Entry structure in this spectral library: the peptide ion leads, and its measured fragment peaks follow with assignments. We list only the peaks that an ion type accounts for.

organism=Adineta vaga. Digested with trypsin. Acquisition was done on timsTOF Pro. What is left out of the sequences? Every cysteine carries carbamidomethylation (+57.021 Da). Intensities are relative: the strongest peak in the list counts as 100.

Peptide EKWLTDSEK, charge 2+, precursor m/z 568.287
(878.424,100) (y7) | (692.348,85) (y6) | (579.263,76) (y5) | (559.283,26) (parent-18^2+) | (478.218,19) (y4) | (444.223,13) (b3) | (426.215,12) (b3-18) | (363.187,11) (y3) |
(240.135,8) (b2-18) | (503.771,8) (y8^2+) | (427.198,7) (b3-17) | (860.426,7) (b7) | (539.302,6) (b4-18) | (258.144,6) (b2) | (773.378,5) (b6) | (674.341,5) (y6-18) |
(516.247,5) (internal WLTD) | (861.394,5) (y7-17)
Match confidence: high

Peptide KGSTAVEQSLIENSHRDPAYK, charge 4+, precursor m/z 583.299
(665.834,100) (y11^2+ iso1) | (665.333,94) (y11^2+) | (544.310,77) (b6) | (721.875,76) (y12^2+) | (765.895,76) (y13^2+ iso1) | (673.353,72) (b7) | (765.389,67) (y13^2+) | (478.267,62) (y4) |
(608.789,60) (y10^2+) | (445.242,54) (b5) | (829.421,37) (y14^2+) | (516.316,25) (a6) | (820.906,21) (y14-17^2+) | (427.232,16) (b5-18) | (310.173,16) (y2) | (801.412,16) (b8) |
(544.268,15) (y9^2+) | (889.448,14) (b9 iso1) | (593.294,14) (y5) | (888.442,14) (b9) | (893.943,12) (y15^2+) | (756.383,12) (y13-18^2+) | (417.250,11) (a5) | (645.357,11) (a7) |
(655.344,11) (b7-18) | (749.397,11) (y6) | (1087.532,10) (y9) | (401.213,10) (b8^2+) | (317.147,10) (internal GSTA) | (436.210,9) (b9-17^2+) | (884.942,9) (y15-18^2+) | (599.787,7) (y10-18^2+) |
(1216.571,6) (y10)
Match confidence: high

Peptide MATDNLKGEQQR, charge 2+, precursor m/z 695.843
(617.301,100) (y5) | (745.397,90) (y6) | (594.804,43) (y10^2+) | (858.479,29) (y7) | (630.320,25) (y11^2+) | (686.839,24) (parent-18^2+) | (646.287,20) (b6) | (544.283,15) (y9^2+) |
(1087.552,14) (y9) | (431.236,14) (y3) | (973.526,14) (y8 iso1) | (533.204,14) (b5) | (972.526,12) (y8) | (621.814,12) (y11-17^2+) | (629.264,11) (b6-17) | (1188.596,10) (y10) |
(486.768,10) (y8^2+) | (600.281,9) (y5-17) | (586.294,9) (y10-17^2+) | (728.378,8) (y6-17) | (585.799,8) (y10-18^2+) | (560.279,7) (y4) | (331.126,7) (internal TDN) | (304.134,6) (b3) |
(516.176,6) (b5-17) | (419.159,6) (b4) | (774.383,6) (b7) | (1070.531,6) (y9-17) | (444.212,5) (internal TDNL) | (955.492,4) (y8-17) | (1259.637,3) (y11) | (628.277,3) (b6-18) |
(1171.575,3) (y10-17) | (303.177,3) (y2) | (402.161,3) (internal ATDN) | (621.316,3) (y11-18^2+) | (478.256,3) (y8-17^2+) | (960.447,3) (b9) | (414.213,2) (y3-17) | (230.079,2) (internal DN) |
(401.149,2) (b4-18)
Match confidence: high

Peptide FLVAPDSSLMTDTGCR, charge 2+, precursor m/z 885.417
(670.285,100) (y12^2+) | (1339.563,82) (y12) | (360.228,66) (b3) | (705.806,55) (y13^2+) | (431.265,39) (b4) | (261.160,38) (b2) | (840.330,35) (y7) | (709.293,33) (y6) |
(233.165,25) (a2) | (1410.601,23) (y13) | (953.424,15) (y8) | (755.337,14) (y14^2+) | (1127.488,14) (y10) | (493.220,13) (y4) | (403.270,10) (a4) | (608.249,7) (y5) |
(1040.448,7) (y9) | (730.382,7) (b7)
Match confidence: high